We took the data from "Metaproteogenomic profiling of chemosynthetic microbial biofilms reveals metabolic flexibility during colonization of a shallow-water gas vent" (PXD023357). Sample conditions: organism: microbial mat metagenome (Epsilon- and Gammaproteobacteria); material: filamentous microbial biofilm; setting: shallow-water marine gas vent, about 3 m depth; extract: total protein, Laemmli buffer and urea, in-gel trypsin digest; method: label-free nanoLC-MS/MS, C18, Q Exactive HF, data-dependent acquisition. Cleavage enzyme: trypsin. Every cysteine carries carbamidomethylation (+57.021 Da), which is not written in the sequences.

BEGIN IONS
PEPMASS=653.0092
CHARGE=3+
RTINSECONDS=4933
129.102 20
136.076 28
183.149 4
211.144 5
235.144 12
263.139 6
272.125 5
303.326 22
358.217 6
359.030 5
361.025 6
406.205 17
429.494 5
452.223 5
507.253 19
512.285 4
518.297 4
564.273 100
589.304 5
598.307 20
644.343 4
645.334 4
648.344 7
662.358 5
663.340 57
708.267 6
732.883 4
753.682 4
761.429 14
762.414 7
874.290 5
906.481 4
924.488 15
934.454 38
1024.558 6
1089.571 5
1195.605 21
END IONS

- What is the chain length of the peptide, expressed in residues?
  19 amino acid residues.

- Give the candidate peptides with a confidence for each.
  EKGHPLVYVGDVVGTGSSR
Reliability: 0.99

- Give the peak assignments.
  136.076 imm. Y
183.149 internal-PL-28
211.144 internal-PL
235.144 internal-VY-28
263.139 internal-VY
272.125 internal-VGD
406.205 y4
452.223 b4
507.253 y5
512.285 b9^2
564.273 y6
589.304 b11-18^2
598.307 b11^2
644.343 b6-18
645.334 b6-17
662.358 b6
663.340 y7
761.429 b7
762.414 y8
906.481 b8-18
924.488 b8
934.454 y10
1195.605 b11

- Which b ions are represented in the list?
  b4, b6, b7, b8, b9 and b11.

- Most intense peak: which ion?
  The m/z 564.273 peak is y6, meaning the last 6 residues (GTGSSR), charge 1+.